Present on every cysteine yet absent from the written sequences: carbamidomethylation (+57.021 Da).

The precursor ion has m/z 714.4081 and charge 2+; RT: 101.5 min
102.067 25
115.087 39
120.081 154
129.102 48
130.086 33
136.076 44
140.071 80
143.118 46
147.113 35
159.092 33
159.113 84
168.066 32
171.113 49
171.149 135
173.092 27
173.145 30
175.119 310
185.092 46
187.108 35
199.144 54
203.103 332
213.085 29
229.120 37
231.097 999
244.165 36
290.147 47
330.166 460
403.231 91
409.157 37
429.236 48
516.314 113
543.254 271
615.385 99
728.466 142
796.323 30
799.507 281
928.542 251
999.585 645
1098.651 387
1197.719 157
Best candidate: TEVVAEALVLLDR
Confidence in the match: 0.99
Close rivals: none close
Elemental formula: C63H110N16O21
Share of listed intensity explained: 81%
Backbone bonds with an ion: 11 of 12
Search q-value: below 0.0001
Peak assignments:
143.118 VA-CO internal
171.113 VA internal
171.149 VV-CO internal
175.119 y1
199.144 VV internal
203.103 a2
213.085 b2-H2O
229.120 EV internal
231.097 b2
290.147 y2
330.166 b3
403.231 y3
429.236 b4
516.314 y4
615.385 y5
728.466 y6
799.507 y7
928.542 y8
999.585 y9
1098.651 y10
1197.719 y11

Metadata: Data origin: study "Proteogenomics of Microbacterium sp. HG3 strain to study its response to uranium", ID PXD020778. Organism(s): Microbacterium sp. Conditions of this sample: strain: HG3. Proteins were subjected to digestion with trypsin. Data acquired on Q Exactive HF.